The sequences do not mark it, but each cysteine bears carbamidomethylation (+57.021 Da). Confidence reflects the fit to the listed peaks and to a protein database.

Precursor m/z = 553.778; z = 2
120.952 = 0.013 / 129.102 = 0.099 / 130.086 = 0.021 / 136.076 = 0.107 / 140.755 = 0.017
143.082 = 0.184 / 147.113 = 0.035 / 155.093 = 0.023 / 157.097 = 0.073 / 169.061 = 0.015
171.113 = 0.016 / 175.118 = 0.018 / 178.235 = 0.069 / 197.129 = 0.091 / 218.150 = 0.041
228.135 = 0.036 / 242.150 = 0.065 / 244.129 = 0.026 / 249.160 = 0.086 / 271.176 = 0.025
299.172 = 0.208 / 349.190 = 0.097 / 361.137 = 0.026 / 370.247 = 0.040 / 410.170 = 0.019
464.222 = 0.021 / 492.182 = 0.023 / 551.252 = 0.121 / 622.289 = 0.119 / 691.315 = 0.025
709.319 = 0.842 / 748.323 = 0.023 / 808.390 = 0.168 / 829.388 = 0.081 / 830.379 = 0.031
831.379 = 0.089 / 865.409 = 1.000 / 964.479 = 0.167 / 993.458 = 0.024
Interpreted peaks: 147.113 (y1 +K); 218.150 (y2 +A); 349.190 (y3 +M); 464.222 (y4 +D); 551.252 (y5 +S); 622.289 (y6 +A); 709.319 (y7 +S); 808.390 (y8 +V); 865.409 (y9 +G); 964.479 (y10 +V); 143.082 (b2 +AA); 242.150 (b3 +V); 299.172 (b4 +G); 129.102 (y1-18); 130.086 (y1-17); 691.315 (y7-18); 271.176 (a4); 157.097 (internal VG); 171.113 (internal AV); 228.135 (internal AVG); 244.129 (internal GVS); 361.137 (internal SASD)
Ranked matches:
* AAVGVSASDMAK: 0.99
Monoisotopic mass: 1105.5438 Da
Bond coverage: 10 of 11
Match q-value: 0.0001
Order not shown by the fragments: none

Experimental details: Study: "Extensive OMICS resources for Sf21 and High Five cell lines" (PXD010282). Species in the dataset: Spodoptera frugiperda and Trichoplusia ni. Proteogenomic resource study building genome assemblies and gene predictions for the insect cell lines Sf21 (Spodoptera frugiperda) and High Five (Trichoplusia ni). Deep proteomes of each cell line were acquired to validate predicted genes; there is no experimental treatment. Recorded for this sample: strain: High Five; material: cells; extract: tryptic peptides, high pH reversed-phase prefractionated; method: MaxQuant Andromeda peak list, HCD FTMS. The peptides come from proteins digested with trypsin. The software merged each recognised isotope cluster into one peak at charge 1.